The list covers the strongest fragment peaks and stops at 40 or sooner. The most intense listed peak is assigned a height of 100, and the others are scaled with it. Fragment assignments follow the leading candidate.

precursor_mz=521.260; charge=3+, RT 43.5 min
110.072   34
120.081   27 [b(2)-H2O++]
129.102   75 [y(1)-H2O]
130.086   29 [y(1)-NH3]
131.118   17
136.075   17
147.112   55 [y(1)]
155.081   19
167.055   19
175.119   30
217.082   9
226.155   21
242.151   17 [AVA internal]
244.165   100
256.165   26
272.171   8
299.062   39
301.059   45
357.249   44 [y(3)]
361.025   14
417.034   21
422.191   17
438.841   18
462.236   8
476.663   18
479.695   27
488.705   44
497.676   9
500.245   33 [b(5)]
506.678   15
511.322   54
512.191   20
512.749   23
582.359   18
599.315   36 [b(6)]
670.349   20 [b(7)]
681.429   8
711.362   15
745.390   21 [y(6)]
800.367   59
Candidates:
* KQDGAVAM[Oxidation]EMQPLK (85%)
Mods: oxidation on M8 | Chemical formula: C65H112N18O22S2 | Calculated monoisotopic mass: 1560.7640 Da | Share of listed intensity explained: 32% | Bond coverage: 6 of 13 | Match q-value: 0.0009 | Protein: Calcium-transporting ATPase (Atp2b3, Q0VF55) | Location: 322-335 | Protein's organism: Mus musculus | Observed mass: 1560.758 Da | Residues whose order the peaks leave open: K1-A5, E9-Q11, P12-L13

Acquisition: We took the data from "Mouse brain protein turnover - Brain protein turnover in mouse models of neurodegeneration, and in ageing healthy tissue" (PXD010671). The sample was obtained from Mus musculus. Conditions of this sample: medium: heavy lysine (13C6-lysine) diet. Digestion of the proteins employed trypsin. Instrument: Q Exactive, HCD.